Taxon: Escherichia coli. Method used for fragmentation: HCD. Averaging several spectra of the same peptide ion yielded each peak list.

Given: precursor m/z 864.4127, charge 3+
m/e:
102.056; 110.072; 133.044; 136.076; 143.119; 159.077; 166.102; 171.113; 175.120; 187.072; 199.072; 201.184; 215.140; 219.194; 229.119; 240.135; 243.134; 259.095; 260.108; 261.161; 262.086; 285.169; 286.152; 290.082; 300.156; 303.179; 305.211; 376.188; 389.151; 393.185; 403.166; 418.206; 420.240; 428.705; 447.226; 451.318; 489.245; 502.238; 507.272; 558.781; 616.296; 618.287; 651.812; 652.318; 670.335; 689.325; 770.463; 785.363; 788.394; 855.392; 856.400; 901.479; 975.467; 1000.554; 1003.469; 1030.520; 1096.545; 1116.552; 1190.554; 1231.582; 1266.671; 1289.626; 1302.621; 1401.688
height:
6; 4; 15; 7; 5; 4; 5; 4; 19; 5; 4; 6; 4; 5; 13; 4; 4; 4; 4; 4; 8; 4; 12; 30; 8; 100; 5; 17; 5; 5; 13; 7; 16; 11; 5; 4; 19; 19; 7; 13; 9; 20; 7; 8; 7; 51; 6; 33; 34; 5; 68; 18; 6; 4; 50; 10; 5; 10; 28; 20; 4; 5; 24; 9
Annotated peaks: y1+ 175.12; y2+ 303.18; y3+ 418.21; y4+ 489.25; y5+ 618.29; y6+ 689.33; y7+ 788.39; y8+ 901.48; y9+ 1030.52; y10+ 1190.55; y11+ 1289.63; b1+ 420.24; b2+ 507.27; b3+ 670.34; b4+ 785.36; b5+ 856.40; b6+ 1003.47; b7+ 1116.55; b8+ 1231.58; b9+ 1302.62; b10+ 1401.69; y2-H2O+ 285.17; y2-NH3+ 286.15; a6+ 975.47; int AV-CO 143.12; int DA-CO 159.08; int AV 171.11; int DA 187.07; int EL-CO 215.14; int LD 229.12; int EL 243.13; int VC[Carbamidomethyl] 260.11; int FL 261.16; int C[Carbamidomethyl]E-CO 262.09; int C[Carbamidomethyl]E 290.08; int LDA 300.16; int FLD 376.19; int VC[Carbamidomethyl]E 389.15; int C[Carbamidomethyl]EL 403.17; int DAFL 447.23; int VC[Carbamidomethyl]EL 502.24; immonium E 102.06; immonium C(cam) 133.04; immonium Y 136.08; whole tag 305.21
Sequence: [iTRAQ8plex]-DSYDAFLDAVC[Carbamidomethyl]ELVAEADQR (near certain)
Elemental formula: C104[13C]7H171N28[15N]O40S
Explained intensity: 87%
Backbone bonds with an ion: 19 of 19
Source protein: N-acetyl-D-glucosamine kinase (nagK, P75959)
Residues: 34-53
Protein's organism: Escherichia coli